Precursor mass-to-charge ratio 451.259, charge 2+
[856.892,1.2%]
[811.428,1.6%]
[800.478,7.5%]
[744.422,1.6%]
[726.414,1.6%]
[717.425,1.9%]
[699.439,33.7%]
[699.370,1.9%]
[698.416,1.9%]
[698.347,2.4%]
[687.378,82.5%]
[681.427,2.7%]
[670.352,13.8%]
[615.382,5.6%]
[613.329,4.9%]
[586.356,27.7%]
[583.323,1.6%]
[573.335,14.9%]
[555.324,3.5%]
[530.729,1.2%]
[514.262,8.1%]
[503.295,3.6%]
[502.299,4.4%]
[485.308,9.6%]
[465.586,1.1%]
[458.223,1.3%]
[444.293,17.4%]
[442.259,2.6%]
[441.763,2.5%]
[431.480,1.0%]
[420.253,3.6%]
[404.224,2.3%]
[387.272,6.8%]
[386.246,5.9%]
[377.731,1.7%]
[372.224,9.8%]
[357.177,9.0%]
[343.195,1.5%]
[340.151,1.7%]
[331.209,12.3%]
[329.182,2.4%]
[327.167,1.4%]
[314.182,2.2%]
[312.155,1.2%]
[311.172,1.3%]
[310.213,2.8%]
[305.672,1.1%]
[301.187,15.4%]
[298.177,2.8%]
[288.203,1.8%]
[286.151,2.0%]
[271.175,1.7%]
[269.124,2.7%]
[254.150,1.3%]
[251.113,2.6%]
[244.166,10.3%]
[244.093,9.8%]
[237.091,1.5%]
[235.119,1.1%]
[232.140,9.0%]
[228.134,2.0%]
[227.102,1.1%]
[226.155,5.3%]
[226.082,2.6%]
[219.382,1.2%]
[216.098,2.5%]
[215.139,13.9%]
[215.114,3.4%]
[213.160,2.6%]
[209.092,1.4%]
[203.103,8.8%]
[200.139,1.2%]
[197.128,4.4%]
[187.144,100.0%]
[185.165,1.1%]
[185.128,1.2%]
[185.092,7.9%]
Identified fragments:
y(2) 232.140
y(3) 331.209
y(4) 444.293
y(5) 573.335
y(6) 687.378
b(2) 215.139
b(3) 329.182
b(4) 458.223
y(2)-NH3 215.114
y(3)-NH3 314.182
y(5)-H2O 555.324
y(6)-NH3 670.352
b(2)-H2O 197.128
b(3)-H2O 311.172
b(3)-NH3 312.155
a(2) 187.144
a(3) 301.187
int. LV-CO 185.165
int. LN-CO 200.139
int. LV 213.160
int. NE-CO 216.098
int. NE-H2O 226.082
int. LN 228.134
int. NE 244.093
int. LNE 357.177
ID: TLNELVGR [0.99]
Mods: none; Elemental formula: C38H68N12O13; Calculated monoisotopic mass: 900.5029 Da; Intensity explained: 59%; Cleavages seen: 5 of 7; Taxon: Chlorobaculum tepidum; Order not fixed by the main ion series: T1-L2, G7-R8
Looks chimeric with: ERLDVLR (2+), giving b(2) 286.151, y(2) 288.203, y(3) 387.272, y(4) 502.299, b(4) 514.262, b(5) 613.329, y(5) 615.382, b(6) 726.414

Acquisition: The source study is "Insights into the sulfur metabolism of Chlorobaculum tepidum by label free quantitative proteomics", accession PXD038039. Source organism: Chlorobaculum tepidum TLS. The sample: material: whole cell lysate; time: 40 hours post incubation. Digestion: trypsin. MS2 fragmentation method: HCD.